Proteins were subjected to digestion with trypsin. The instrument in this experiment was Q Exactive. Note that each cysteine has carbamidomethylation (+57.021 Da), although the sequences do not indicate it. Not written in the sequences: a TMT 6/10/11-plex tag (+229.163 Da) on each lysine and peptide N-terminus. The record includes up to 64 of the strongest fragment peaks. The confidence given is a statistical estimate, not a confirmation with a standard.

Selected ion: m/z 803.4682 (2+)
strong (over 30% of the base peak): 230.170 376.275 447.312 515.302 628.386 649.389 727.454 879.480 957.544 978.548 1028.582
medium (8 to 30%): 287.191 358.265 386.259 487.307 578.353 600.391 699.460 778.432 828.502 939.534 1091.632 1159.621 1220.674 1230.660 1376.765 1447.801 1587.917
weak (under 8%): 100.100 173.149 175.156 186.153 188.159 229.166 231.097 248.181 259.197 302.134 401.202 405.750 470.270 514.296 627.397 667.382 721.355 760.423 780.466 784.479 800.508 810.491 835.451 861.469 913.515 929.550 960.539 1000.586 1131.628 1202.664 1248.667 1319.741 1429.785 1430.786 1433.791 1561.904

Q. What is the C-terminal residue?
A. Lysine, symbol K.

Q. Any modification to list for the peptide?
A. None.

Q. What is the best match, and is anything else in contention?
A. GVEIVTEAMAK
Confidence in the match: 99%

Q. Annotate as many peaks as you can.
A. 376.28 -> y1; 447.31 -> y2; 578.35 -> y3; 649.39 -> y4; 778.43 -> y5; 879.48 -> y6; 978.55 -> y7; 1091.63 -> y8; 1220.67 -> y9; 1319.74 -> y10; 287.19 -> b1; 386.26 -> b2; 515.30 -> b3; 628.39 -> b4; 727.45 -> b5; 828.50 -> b6; 957.54 -> b7; 1028.58 -> b8; 1159.62 -> b9; 1230.66 -> b10; 760.42 -> y5-H2O; 861.47 -> y6-H2O; 960.54 -> y7-H2O; 1202.66 -> y9-H2O; 810.49 -> b6-H2O; 939.53 -> b7-H2O; 259.20 -> a1; 358.27 -> a2; 487.31 -> a3; 600.39 -> a4; 699.46 -> a5; 800.51 -> a6; 929.55 -> a7; 1000.59 -> a8; 1131.63 -> a9; 231.10 -> TE internal; 302.13 -> TEA internal; 401.20 -> VTEA internal; 230.17 -> cleaved tag